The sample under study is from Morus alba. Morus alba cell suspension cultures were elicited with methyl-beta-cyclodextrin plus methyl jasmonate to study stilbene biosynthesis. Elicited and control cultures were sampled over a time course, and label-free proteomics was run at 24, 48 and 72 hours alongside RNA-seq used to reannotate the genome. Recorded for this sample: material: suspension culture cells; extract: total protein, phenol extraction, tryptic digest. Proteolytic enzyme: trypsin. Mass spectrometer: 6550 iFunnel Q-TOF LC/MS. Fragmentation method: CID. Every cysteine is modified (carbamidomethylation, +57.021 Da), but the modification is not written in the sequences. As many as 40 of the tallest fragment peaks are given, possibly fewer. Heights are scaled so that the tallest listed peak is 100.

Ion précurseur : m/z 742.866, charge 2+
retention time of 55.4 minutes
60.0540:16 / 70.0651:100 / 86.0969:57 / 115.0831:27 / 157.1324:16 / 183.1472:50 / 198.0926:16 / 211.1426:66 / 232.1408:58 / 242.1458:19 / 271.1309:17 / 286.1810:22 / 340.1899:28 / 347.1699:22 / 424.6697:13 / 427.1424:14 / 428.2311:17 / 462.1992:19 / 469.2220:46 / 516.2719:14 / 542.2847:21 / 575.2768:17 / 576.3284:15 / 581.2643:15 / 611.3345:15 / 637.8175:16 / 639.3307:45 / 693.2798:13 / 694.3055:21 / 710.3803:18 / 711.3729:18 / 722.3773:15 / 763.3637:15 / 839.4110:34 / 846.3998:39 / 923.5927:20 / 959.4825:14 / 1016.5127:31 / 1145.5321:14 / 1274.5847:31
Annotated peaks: {"232.14": "y2 +GR", "347.17": "y3 +D", "462.20": "y4 +D", "575.28": "y5 +I", "846.40": "y8 +AEA", "959.48": "y9 +L", "1016.51": "y10 +G", "1145.53": "y11 +E", "1274.58": "y12 +E", "211.14": "b2 +PL", "340.19": "b3 +E", "469.22": "b4 +E", "639.33": "b6 +GL", "710.38": "b7 +A", "839.41": "b8 +E", "183.15": "a2", "70.07": "imm(P)", "86.10": "imm(L/I)"}
Match: PLEEGLAEAIDDGR
Match confidence: near certain
Alternative assignments: none close
Modified residues: none | Formula: C62H101N17O25 | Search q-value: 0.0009 | Source protein: Elongation factor 2 (L484_016271, W9R0F3) | Position in protein: 631-644